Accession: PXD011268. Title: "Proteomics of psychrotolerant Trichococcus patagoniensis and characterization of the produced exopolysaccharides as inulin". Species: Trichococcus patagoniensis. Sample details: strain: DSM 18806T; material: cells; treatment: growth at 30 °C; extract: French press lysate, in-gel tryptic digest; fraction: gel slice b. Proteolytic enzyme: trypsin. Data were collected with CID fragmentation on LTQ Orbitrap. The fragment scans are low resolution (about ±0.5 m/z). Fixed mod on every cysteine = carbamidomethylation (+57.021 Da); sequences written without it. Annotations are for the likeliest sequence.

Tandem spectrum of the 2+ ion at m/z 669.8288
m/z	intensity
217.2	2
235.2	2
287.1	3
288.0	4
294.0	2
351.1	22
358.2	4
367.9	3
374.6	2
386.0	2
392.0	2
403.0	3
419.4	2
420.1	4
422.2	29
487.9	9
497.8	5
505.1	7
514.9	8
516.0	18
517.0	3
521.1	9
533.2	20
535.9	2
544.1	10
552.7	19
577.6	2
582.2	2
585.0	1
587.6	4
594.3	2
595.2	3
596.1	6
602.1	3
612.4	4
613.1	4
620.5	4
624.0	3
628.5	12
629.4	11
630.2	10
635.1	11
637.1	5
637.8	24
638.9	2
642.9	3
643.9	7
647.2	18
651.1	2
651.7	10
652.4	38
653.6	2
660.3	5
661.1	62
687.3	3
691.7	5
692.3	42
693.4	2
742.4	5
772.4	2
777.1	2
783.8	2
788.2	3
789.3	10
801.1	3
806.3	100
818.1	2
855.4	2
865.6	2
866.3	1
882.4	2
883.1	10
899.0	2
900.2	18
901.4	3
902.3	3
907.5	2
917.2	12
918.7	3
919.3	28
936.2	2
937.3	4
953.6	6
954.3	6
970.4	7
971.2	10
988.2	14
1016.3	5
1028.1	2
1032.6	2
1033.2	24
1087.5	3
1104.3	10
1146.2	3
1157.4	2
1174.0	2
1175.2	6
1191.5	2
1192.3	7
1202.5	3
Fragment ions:
235.2,b2+
288.0,b3-H2O+
294.0,y2+
351.1,y3+
403.0,b4-NH3+
420.1,b4+
422.2,y4+
505.1,a5+
516.0,b5-NH3+
517.0,b5-NH3+ isotope
521.1,y5+
533.2,b5+
552.7,y11++
635.1,y6+
647.2,b6+
661.1,precursor-H2O++
687.3,b7-NH3+
692.3,y7+
693.4,y7+ isotope
789.3,y8-NH3+
806.3,y8+
818.1,b8+
900.2,b9-NH3+
917.2,b9+
919.3,y9+
970.4,b10-H2O+
971.2,b10-NH3+
988.2,b10+
1016.3,y10-NH3+
1033.2,y10+
1087.5,y11-NH3+
1104.3,y11+
1192.3,b12+
Interpretation: FSANLNGNVAGM[+15.9949]K
Reliability: confident
PTMs: oxidation on M12
Error: +2.4 ppm
Intensity explained: 63%
Bonds covered: 11 of 12
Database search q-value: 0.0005
Source protein: Glutamyl-tRNA(Gln) amidotransferase subunit A (gatA, A0A2T5IMB0)
Residues: 246-258
Neutral mass: 1337.643 Da